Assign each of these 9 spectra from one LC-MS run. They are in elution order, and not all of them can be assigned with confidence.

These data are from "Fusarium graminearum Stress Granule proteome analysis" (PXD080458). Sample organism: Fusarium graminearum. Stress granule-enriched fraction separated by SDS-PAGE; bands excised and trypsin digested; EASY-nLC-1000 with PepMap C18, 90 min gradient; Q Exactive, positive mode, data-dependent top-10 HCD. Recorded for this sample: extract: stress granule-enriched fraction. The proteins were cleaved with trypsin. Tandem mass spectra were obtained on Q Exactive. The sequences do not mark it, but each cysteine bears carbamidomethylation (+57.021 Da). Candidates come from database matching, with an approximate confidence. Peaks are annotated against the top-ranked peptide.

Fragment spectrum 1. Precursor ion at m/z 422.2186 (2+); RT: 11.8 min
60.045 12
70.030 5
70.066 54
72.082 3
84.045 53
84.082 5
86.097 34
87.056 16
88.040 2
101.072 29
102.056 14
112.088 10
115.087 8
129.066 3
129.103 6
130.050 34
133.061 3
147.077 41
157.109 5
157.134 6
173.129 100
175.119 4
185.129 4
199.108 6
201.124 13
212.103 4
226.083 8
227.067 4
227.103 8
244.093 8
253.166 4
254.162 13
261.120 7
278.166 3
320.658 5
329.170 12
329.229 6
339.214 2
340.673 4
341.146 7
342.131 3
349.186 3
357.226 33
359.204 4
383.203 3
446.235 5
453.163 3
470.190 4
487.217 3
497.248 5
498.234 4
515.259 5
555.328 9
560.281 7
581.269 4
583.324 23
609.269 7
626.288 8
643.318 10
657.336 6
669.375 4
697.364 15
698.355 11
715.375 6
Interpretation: none found

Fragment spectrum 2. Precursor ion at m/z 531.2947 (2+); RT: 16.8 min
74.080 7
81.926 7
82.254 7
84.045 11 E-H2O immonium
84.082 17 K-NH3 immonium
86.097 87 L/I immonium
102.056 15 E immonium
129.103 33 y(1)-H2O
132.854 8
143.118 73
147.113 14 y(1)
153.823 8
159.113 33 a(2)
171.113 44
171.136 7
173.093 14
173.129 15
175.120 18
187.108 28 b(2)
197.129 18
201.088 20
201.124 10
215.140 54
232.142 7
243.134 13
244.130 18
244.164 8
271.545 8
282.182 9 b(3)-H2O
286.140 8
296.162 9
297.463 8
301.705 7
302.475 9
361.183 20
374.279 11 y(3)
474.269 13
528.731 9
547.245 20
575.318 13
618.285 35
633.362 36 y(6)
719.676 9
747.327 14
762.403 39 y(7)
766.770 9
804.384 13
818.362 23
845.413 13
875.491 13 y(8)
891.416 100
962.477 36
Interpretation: VSIESGDVKK
Assignment confidence: 85%

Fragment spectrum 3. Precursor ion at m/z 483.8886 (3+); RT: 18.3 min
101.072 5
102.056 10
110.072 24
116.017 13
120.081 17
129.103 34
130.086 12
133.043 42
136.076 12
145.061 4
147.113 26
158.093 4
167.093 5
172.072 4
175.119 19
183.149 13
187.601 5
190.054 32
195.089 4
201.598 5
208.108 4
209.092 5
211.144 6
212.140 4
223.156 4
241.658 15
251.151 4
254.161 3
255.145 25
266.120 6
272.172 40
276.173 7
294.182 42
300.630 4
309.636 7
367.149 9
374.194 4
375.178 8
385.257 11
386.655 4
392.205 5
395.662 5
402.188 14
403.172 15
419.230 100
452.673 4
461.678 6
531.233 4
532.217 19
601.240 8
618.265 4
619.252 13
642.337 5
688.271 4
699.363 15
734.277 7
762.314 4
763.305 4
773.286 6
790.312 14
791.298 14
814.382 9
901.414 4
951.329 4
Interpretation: unidentified

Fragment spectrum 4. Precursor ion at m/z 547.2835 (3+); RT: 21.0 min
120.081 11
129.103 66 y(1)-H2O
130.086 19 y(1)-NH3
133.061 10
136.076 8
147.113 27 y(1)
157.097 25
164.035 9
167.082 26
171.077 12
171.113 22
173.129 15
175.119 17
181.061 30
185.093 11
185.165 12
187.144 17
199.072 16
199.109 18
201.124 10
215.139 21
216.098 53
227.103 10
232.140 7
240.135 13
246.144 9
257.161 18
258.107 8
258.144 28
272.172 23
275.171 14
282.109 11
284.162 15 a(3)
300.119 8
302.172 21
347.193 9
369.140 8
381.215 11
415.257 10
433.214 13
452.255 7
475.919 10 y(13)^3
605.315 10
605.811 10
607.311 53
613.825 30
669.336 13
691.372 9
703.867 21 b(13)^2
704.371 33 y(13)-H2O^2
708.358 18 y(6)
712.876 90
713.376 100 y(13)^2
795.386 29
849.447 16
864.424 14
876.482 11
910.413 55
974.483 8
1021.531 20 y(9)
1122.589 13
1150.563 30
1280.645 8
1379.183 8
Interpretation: DVPGHIEIAVVEM[Oxidation]SK
Assignment confidence: 60%

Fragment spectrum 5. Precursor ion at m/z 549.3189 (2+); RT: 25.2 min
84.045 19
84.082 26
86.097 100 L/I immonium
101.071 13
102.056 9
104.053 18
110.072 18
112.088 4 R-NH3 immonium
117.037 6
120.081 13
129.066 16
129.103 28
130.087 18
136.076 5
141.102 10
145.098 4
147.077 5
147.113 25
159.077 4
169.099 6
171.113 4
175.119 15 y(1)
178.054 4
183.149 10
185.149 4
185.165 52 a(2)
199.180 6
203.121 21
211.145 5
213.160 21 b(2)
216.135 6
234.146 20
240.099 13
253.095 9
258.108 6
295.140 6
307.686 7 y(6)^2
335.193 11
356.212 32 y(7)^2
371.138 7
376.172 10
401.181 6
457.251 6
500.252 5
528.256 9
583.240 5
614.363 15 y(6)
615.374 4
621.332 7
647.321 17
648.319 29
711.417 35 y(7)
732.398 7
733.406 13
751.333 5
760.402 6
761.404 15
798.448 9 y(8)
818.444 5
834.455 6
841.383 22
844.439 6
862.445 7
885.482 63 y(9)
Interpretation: LVSSPPAAVTR
Assignment confidence: 80%
Probably mixed in: REDVFITSK [z=2] - y(1) at 147.113, y(2) at 234.146, y(3) at 335.193, b(3) at 401.181, b(5) at 647.321, b(6) at 760.402

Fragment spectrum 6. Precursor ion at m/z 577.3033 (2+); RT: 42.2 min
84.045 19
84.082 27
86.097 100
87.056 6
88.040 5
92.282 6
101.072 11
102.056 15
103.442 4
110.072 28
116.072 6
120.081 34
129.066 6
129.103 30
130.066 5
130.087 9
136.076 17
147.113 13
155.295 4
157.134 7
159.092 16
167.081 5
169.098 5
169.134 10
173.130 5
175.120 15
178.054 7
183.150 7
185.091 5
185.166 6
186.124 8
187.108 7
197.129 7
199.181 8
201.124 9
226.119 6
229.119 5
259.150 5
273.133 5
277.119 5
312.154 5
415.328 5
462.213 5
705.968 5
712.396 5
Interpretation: no reliable match

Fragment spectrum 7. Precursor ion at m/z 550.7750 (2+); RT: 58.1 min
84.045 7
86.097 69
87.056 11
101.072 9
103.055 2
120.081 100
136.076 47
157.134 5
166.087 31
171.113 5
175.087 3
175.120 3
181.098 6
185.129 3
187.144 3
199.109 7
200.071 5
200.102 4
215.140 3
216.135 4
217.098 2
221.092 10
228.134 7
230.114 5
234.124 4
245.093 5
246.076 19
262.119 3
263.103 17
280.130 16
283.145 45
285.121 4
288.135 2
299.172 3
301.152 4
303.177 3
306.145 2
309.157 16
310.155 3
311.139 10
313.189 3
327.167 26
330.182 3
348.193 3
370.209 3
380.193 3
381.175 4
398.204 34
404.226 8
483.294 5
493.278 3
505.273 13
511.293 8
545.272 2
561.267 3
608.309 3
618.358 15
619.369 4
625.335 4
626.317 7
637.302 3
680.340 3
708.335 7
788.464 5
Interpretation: none found
Several fragments fit a peptide of similar m/z: FGTLVLTQGILTTAGR [z=3] - y(1) at 175.120, y(3) at 303.177, b(3) at 306.145, y(4) at 404.226, y(5) at 505.273, y(6) at 618.358, y(8) at 788.464

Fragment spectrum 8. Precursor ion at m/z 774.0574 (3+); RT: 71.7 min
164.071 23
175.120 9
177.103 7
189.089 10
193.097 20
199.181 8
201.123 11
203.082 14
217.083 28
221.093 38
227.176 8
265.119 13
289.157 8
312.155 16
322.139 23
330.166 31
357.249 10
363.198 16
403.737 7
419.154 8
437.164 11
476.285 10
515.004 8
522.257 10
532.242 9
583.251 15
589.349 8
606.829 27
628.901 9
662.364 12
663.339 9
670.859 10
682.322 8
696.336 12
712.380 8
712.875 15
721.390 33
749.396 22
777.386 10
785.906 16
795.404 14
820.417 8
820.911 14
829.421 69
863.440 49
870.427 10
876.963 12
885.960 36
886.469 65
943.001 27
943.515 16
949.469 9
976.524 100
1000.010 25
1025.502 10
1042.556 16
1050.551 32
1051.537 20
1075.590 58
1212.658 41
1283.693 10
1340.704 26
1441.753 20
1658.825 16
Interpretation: no reliable match

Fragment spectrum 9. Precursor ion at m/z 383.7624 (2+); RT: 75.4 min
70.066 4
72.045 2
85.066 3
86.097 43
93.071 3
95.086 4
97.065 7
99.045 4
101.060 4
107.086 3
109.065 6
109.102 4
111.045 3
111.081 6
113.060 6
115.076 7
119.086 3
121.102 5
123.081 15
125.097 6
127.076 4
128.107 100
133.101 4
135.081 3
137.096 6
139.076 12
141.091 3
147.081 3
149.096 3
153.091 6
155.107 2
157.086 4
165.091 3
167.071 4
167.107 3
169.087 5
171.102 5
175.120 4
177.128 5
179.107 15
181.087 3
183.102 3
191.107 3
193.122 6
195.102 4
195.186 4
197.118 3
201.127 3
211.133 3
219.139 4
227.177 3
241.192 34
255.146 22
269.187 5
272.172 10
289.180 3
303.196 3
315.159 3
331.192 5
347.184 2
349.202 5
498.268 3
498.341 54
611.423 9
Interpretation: unidentified